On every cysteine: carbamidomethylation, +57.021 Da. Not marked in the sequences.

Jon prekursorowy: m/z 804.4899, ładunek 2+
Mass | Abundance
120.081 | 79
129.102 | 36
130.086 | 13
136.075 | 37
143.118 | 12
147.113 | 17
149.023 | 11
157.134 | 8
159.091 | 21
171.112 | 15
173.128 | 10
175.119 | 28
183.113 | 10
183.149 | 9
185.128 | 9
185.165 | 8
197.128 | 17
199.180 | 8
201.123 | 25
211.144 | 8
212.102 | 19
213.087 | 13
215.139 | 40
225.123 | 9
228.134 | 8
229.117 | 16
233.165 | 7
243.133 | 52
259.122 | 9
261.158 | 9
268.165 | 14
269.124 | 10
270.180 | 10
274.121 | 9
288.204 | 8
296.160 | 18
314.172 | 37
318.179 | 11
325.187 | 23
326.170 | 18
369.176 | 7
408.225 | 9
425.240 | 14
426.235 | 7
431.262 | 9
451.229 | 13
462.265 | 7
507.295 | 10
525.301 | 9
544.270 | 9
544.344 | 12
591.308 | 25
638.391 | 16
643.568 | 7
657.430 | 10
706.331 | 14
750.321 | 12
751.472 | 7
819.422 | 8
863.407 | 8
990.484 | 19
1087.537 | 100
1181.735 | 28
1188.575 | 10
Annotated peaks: 147.113 y1 +K, 261.158 y2 +N, 318.179 y3 +G, 431.262 y4 +I, 544.344 y5 +L, 657.430 y6 +I, 1181.735 y11, 243.133 b2 +EL, 314.172 b3 +A, 129.102 y1-H2O, 130.086 y1-NH3, 225.123 b2-H2O, 296.160 b3-H2O, 215.139 a2, 325.187 int(LPN), 426.235 int(PNLT), 525.301 int(PNLTV), 638.391 int(PNLTVI)
Sequences that fit:
#1 ELALPNLTVILIGNK [very strong, 99%]
Modified residues: none
Cleavages seen: 9 of 14
Protein's organism: Schistosoma mansoni
Order taken from the database: E1-L2, P5-V9

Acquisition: Species sampled: Schistosoma mansoni. The sample: material: male posterior third (back end); time: adult, 45 days after mouse infection; sex: male. Cleavage enzyme: trypsin.